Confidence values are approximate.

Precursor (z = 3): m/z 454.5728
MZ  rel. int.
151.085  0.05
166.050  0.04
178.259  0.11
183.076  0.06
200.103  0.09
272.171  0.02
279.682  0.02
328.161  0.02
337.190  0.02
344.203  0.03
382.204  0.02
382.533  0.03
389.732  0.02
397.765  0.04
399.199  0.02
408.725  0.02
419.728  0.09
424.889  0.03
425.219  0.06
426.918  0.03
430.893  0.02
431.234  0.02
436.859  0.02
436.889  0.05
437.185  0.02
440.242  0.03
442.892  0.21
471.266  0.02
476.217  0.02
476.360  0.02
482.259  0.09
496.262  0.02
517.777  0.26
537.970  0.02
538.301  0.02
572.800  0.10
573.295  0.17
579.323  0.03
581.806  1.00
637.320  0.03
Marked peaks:
ion	m/z
y4++	279.682
y5++ +E	344.203
y6++ +E	408.725
y7++ +F	482.259
y8++ +A	517.777
y9++ +Q	581.806
y10+++ +Q	430.893
b2+ +AQ	200.103
b3+ +Q	328.161
b4+ +A	399.199
y9-H2O++	572.800
y9-NH3++	573.295
y10-NH3++	637.320
b2-NH3+	183.076
Plausible peptides:
  AQQAFEEARRR | 0.99
Molecular formula: C56H92N22O18; Monoisotopic mass: 1360.6960 Da; Explained intensity: 65%; Bonds covered: 7 of 10; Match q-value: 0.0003; Protein match: Core-binding factor subunit beta (CBFB, Q13951); Position in protein: 139-149; Taxon: Homo sapiens; Measured neutral mass: 1360.697 Da; Stretches of unproven order: A8-R11

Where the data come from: The sample derives from Homo sapiens. Sample details: material: brain tumor tissue; clinical group: medulloblastoma; extract: HLA class I immunoprecipitation (W6/32). Digestion enzyme: none used. Acquisition details: instrument Orbitrap Fusion Lumos, fragmentation CID.